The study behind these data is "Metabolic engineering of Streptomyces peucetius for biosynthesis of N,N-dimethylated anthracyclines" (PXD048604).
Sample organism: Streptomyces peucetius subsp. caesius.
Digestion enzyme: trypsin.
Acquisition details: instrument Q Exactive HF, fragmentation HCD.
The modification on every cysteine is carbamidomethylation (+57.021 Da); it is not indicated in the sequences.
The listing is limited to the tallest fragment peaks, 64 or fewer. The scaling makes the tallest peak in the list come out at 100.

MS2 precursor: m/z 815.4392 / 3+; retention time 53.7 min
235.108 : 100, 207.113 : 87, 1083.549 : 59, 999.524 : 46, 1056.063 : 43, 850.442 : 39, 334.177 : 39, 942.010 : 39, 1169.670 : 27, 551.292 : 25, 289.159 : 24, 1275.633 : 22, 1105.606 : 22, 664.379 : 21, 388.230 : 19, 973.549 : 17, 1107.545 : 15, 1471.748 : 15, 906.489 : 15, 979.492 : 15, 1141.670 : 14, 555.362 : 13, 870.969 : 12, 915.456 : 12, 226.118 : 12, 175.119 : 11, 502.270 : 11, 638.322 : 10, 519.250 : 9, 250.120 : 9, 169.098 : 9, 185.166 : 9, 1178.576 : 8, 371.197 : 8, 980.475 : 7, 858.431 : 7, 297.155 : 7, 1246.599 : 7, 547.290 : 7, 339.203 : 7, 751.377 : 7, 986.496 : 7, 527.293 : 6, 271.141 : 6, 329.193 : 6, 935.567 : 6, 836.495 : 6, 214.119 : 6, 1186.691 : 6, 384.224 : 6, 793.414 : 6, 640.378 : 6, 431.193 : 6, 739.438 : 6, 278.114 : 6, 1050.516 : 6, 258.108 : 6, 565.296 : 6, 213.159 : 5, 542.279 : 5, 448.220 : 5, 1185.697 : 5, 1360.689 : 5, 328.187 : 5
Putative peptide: AYVLDAALRPVPAGAEGELYVGGR, very strong
Modifications: none
Chemical formula: C110H174N30O33
Theoretical neutral mass: 2443.2860 Da
Bonds covered: 19 of 23
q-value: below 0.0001
Measured neutral mass: 2443.296 Da
Residues the ladder does not order: A1-Y2, L8-R9, P10-V11
Peak labels:
m/z 169.098: internal PA
m/z 175.119: y_1
m/z 185.166: internal VL-CO
m/z 207.113: a_2
m/z 213.159: internal VL
m/z 214.119: internal VGG
m/z 226.118: internal PAG
m/z 235.108: b_2
m/z 258.108: internal DAA
m/z 289.159: y_3
m/z 297.155: internal PAGA
m/z 328.187: internal VLD
m/z 334.177: b_3
m/z 371.197: y_4-NH3
m/z 388.230: y_4
m/z 527.293: b_10-NH3^2
m/z 551.292: y_5
m/z 638.322: y_13^2
m/z 664.379: y_6
m/z 793.414: y_7
m/z 850.442: y_8
m/z 870.969: y_17^2
m/z 906.489: y_18^2
m/z 942.010: y_19^2
m/z 973.549: b_9
m/z 979.492: y_9
m/z 999.524: y_20^2
m/z 1050.516: y_10
m/z 1056.063: y_21^2
m/z 1105.606: y_22^2
m/z 1107.545: y_11
m/z 1141.670: a_11
m/z 1169.670: b_11
m/z 1178.576: y_12
m/z 1275.633: y_13
m/z 1471.748: y_15